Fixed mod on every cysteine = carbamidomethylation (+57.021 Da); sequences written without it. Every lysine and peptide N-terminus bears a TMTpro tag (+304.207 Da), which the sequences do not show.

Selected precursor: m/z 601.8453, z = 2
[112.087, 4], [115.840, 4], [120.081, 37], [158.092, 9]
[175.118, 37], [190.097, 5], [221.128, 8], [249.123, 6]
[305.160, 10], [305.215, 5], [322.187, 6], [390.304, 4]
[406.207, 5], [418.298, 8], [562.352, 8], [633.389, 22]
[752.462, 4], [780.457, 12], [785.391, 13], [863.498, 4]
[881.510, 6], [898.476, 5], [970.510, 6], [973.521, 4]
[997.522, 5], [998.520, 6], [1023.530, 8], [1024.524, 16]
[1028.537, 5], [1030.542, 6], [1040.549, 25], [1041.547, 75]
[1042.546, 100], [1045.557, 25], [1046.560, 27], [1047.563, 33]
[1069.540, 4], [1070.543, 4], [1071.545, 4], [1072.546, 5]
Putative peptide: LGSAFTFR
How sure: 0.99
Error: -1.6 ppm
Explained intensity: 34%
Bond coverage: 6 of 7
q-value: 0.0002
Protein: Kinesin-like protein KIF1B (KIF1B, O60333)
Protein positions: 1113-1120
Precursor neutral mass: 1201.676 Da
What each peak is: 112.087 Imm-R-NH3, 120.081 Imm-F, 158.092 y1-NH3, 175.118 y1, 305.160 y2-NH3, 305.215 tag ion, 322.187 y2, 390.304 a1, 406.207 y3-NH3, 418.298 b1, 562.352 b3, 633.389 b4, 752.462 a5, 780.457 b5, 785.391 y7, 863.498 b6-H2O, 881.510 b6

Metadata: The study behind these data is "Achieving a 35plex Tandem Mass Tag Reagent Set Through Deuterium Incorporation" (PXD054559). The sample was obtained from Homo sapiens. Conditions of this sample: material: cells. For digestion, trypsin was used. Precursors were fragmented using HCD.